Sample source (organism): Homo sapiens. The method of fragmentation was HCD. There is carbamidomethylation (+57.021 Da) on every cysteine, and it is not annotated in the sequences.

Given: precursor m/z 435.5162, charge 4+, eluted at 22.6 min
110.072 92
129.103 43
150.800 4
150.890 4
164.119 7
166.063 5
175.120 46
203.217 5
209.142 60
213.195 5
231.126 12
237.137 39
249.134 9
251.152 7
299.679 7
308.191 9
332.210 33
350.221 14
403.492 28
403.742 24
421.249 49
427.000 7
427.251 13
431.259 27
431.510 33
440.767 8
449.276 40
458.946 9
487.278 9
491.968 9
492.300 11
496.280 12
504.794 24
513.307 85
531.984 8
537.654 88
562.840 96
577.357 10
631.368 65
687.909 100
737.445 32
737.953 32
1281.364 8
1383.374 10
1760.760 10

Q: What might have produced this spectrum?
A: KHVLHVQLNRPNKR [99%]

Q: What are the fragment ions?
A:
- 687.91: y11++
- 562.84: y9++
- 110.07: imm. H
- 537.65: y13+++
- 513.31: y8++
- 631.37: y10++
- 209.14: int HV-CO
- 421.25: y10+++
- 175.12: y1
- 449.28: y7++
- 237.14: int HV
- 431.51: precursor-NH3++++ M+1
- 737.95: y12++ M+1
- 737.45: y12++
- 403.49: y13++++
- 431.26: precursor-NH3++++
- 504.79: y8-NH3++
- 403.74: y13++++ M+1
- 350.22: int HVL
- 492.30: y12+++ M+1
- 249.13: b2-NH3
- 458.95: y11+++
- 487.28: int HVLH
- 491.97: y12+++
- 308.19: b5++
- 440.77: y7-NH3++
- 299.68: b5-NH3++
- 251.15: int LH